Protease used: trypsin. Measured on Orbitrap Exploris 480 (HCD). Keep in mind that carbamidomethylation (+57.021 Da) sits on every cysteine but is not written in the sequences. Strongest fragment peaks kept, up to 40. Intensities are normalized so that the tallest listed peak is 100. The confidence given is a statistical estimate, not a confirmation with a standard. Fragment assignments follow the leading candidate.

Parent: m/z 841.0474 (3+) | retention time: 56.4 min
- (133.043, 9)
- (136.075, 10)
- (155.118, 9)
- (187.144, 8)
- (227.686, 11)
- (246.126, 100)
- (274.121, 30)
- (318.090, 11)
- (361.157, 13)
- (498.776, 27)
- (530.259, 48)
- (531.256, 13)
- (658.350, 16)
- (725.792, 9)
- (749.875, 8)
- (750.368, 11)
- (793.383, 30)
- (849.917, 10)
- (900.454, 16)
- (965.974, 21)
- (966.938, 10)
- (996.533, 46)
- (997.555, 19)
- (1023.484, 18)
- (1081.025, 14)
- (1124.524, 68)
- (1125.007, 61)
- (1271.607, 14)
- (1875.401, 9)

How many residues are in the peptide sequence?
It contains 21 residues.

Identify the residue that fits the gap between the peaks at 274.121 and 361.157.
Observed 87.036, residue mass 87.032, matched to serine (S).

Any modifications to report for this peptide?
Negative.

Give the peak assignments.
530.259  y4
658.350  y5
996.533  y8
498.776  y8++
1271.607  y10
749.875  y12++
793.383  y13++
849.917  y14++
900.454  y15++
965.974  y16++
1023.484  y17++
1124.524  y19++
274.121  b2
361.157  b3
133.043  a1
246.126  a2
318.090  int(SDD)

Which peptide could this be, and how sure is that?
CLSDDMTLSNLCDPQLKPEER (very high)